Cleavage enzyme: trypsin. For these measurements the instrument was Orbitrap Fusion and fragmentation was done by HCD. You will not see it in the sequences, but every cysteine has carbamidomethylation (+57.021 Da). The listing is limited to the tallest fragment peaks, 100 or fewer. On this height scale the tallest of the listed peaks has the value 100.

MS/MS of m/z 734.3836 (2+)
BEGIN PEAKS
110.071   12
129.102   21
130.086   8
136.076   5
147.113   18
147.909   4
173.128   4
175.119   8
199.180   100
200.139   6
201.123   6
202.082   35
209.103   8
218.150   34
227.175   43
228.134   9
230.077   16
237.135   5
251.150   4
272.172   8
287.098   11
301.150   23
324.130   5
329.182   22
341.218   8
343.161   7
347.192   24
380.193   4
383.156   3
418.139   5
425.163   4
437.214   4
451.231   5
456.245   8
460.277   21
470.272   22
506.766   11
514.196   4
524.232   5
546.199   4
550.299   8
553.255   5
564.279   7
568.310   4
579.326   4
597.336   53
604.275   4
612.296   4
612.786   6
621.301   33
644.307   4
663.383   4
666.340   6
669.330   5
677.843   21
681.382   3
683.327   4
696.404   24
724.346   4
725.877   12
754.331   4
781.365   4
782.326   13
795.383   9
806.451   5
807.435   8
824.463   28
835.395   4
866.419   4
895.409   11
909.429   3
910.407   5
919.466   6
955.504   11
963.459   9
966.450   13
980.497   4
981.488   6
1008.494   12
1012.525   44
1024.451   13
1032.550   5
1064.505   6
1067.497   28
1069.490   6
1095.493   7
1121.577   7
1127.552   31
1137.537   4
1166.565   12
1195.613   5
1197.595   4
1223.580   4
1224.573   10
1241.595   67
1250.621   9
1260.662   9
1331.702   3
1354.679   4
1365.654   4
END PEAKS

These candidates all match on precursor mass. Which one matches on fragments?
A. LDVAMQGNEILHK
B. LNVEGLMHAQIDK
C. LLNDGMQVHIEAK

The answer is C. Tally of matched b and y ions: 3 for A, 8 for B and 23 for C.

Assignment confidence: 0.99
Assignments: 147.113 -> y1; 218.150 -> y2; 347.192 -> y3; 460.277 -> y4; 597.336 -> y5; 696.404 -> y6; 824.463 -> y7; 955.504 -> y8; 1012.525 -> y9; 506.766 -> y9^2+; 1127.552 -> y10; 564.279 -> y10^2+; 1241.595 -> y11; 621.301 -> y11^2+; 1354.679 -> y12; 677.843 -> y12^2+; 227.175 -> b2; 341.218 -> b3; 456.245 -> b4; 644.307 -> b6; 1008.494 -> b9; 1121.577 -> b10; 1250.621 -> b11; 129.102 -> y1-H2O; 130.086 -> y1-NH3; 200.139 -> y2-H2O; 201.123 -> y2-NH3; 329.182 -> y3-H2O; 579.326 -> y5-H2O; 806.451 -> y7-H2O; 807.435 -> y7-NH3; 1223.580 -> y11-H2O; 1224.573 -> y11-NH3; 612.296 -> y11-H2O^2+; 612.786 -> y11-NH3^2+; 669.330 -> y12-NH3^2+; 199.180 -> a2; 980.497 -> a9; 725.877 -> parent-NH3^2+; 202.082 -> internal ND-CO; 228.134 -> internal LN; 230.077 -> internal ND; 237.135 -> internal VH; 251.150 -> internal HI; 287.098 -> internal NDG; 343.161 -> internal LND; 380.193 -> internal HIE; 418.139 -> internal NDGM; 451.231 -> internal HIEA; 110.071 -> immonium H